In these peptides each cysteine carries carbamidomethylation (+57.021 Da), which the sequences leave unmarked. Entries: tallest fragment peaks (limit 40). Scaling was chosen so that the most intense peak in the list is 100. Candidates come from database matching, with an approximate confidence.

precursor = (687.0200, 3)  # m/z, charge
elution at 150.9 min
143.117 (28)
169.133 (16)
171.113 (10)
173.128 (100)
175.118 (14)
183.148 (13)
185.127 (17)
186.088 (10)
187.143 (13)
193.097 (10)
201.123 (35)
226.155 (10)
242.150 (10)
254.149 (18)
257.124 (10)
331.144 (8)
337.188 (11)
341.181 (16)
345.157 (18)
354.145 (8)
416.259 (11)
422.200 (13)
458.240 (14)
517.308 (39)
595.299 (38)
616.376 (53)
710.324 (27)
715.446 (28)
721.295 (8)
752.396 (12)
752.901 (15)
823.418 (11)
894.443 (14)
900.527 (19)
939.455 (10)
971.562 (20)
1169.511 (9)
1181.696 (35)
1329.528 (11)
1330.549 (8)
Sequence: GLCGSCN[Deamidated]KPIAGQVVTALGR (confidence 0.90) or GLCGSCNKPIAGQVVTALGR as its M+1 isotope (confidence 0.05)
PTMs: deamidation on N7; Elemental formula: C85H147N27O28S2; Monoisotopic mass: 2058.0350 Da; Precursor error: +1.5 ppm; Cleavages seen: 10 of 19; Organism: Homo sapiens
Peak assignments for the leading candidate:
143.12,a2
171.11,b2
175.12,y1
242.15,int(IAG)
257.12,int(AGQ)
331.14,b3
341.18,int(N[Deamidated]KP)
416.26,y4
517.31,y5
616.38,y6
715.45,y7
900.53,y9
971.56,y10
1181.70,y12

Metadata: The sample analysed here came from Homo sapiens. Sample details: method: SILAC spike-in standard, Q Exactive LC-MS/MS. Digestion was done with trypsin. Fragmentation by HCD.